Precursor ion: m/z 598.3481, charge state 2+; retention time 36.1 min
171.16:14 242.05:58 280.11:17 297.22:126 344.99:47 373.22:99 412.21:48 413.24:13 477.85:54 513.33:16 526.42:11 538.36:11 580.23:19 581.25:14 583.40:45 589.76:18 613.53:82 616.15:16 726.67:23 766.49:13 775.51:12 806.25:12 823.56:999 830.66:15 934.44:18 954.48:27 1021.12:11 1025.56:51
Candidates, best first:
1) VAAMPIPEVIR (99%)
PTMs: none
Formula: C54H94N14O14S
Precursor error: +1.8 ppm
Bond coverage: 5 of 10
Taxon: Acetobacterium wieringae
Peptide ends: one end was not made by the enzyme
Ions assigned: b3 = 242.05 | a4 = 344.99 | b4 = 373.22 | y7++ = 412.21 | y8++ = 477.85 | b6 = 583.40 | y5 = 613.53 | y6 = 726.67 | y7 = 823.56 | y8 = 954.48 | y9 = 1025.56

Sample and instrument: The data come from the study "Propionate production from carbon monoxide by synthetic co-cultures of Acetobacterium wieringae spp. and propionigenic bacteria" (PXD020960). Organisms in this study: Acetobacterium wieringae and Anaerotignum neopropionicum DSM 3847. The peptides come from proteins digested with trypsin. Run on LTQ Orbitrap, fragmented with CID. Fragment masses are of low resolution, good to about 0.5 m/z.